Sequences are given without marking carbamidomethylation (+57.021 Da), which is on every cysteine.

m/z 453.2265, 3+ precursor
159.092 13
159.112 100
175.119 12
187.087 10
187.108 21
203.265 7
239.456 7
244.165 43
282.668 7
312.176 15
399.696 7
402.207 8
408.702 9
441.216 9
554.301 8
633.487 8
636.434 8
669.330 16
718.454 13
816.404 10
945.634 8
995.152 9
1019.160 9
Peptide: QGAWVFDIEHR
Estimated probability: 0.99
Not ruled out: n/a
Mods: none
Molecular formula: C62H88N18O17
Cleavages seen: 6 of 10
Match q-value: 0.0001
Protein: Putative serine protease K12H4.7 (K12H4.7, P34528)
Location: 124-134
Protein's organism: Caenorhabditis elegans
Precursor neutral mass: 1356.658 Da
Order not shown by the fragments: Q1-V5
Annotated peaks:
159.092 13 imm W
159.112 100 unknown
175.119 12 y1+
187.087 10 unknown
187.108 21 unknown
203.265 7 unknown
239.456 7 unknown
244.165 43 unknown
282.668 7 unknown
312.176 15 y2+
399.696 7 y6-H2O++
402.207 8 unknown
408.702 9 y6++
441.216 9 y3+
554.301 8 y4+
633.487 8 unknown
636.434 8 unknown
669.330 16 y5+
718.454 13 unknown
816.404 10 y6+
945.634 8 unknown
995.152 9 unknown
1019.160 9 unknown

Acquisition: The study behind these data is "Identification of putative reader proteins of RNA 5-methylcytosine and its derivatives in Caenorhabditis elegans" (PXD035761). The sample was prepared from Caenorhabditis elegans. Sample conditions: material: whole worm lysate, RNA bait pulldown; time: gravid adult; medium: NGM plates with E. coli HB101. Protein digestion was performed with trypsin. The spectra were recorded on Q Exactive. Fragment m/z values are singly charged equivalents where a charge could be assigned, and as recorded otherwise.